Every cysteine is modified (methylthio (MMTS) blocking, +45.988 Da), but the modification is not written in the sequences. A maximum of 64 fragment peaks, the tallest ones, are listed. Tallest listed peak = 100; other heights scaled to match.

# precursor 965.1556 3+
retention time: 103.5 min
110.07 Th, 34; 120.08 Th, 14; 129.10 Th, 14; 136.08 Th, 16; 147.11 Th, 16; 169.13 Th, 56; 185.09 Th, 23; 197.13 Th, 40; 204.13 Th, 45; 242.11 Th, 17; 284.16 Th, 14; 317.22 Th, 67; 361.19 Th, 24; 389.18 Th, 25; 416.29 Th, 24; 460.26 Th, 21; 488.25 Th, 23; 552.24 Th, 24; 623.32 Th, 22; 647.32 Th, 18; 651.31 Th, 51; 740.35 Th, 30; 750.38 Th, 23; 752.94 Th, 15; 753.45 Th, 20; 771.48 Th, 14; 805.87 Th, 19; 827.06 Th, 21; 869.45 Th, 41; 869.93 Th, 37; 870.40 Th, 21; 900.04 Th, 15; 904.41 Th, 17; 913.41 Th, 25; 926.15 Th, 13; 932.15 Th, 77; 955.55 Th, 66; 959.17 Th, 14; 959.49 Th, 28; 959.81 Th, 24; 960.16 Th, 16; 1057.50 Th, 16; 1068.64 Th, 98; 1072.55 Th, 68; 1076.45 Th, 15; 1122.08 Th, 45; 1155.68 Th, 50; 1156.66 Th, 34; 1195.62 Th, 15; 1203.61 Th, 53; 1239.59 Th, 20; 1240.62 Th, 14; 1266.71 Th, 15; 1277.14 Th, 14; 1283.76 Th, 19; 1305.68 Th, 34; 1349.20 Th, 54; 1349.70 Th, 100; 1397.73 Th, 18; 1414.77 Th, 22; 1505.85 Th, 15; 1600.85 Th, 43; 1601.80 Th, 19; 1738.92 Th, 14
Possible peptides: {"VPSGFYVGSYVHGEMQSPSLQNLVLGK": "98%"}
Formula: C131H201N33O39S; Monoisotopic mass: 2892.4480 Da; Explained intensity: 62%; Organism: Rattus norvegicus; Residues whose order the peaks leave open: V1-P2, G8-Y10, G13-E14, P18-L23
Peaks accounted for: 147.11 [y1]; 204.13 [y2]; 317.22 [y3]; 416.29 [y4]; 1068.64 [y10]; 1155.68 [y11]; 1414.77 [y13]; 1600.85 [y15]; 869.45 [y16 2+]; 1072.55 [y20 2+]; 1122.08 [y21 2+]; 1203.61 [y22 2+]; 1277.14 [y23 2+]; 197.13 [b2]; 284.16 [b3]; 488.25 [b5]; 651.31 [b6]; 750.38 [b7]; 1057.50 [b10]; 647.32 [b12 2+]; 740.35 [b14 2+]; 805.87 [b15 2+]; 913.41 [b17 2+]; 1239.59 [b23 2+]; 129.10 [y1-H2O]; 1266.71 [y12-NH3]; 904.41 [b17-H2O 2+]; 169.13 [a2]; 460.26 [a5]; 623.32 [a6]; 959.49 [prec-NH3 3+]; 185.09 [int(PS)]; 242.11 [int(PSG)]; 389.18 [int(PSGF)]; 552.24 [int(PSGFY)]; 110.07 [imm H]; 120.08 [imm F]; 136.08 [imm Y]

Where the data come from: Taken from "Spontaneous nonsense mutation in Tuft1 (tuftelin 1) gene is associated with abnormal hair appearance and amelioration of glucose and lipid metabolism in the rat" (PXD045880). The specimen is from Rattus norvegicus. Experimental condition: strain: BXH6 recombinant inbred; material: liver; genotype: Tuft1 nonsense mutant. Enzymatic digestion was performed using trypsin. Which instrument and fragmentation? Orbitrap Exploris 480 and HCD.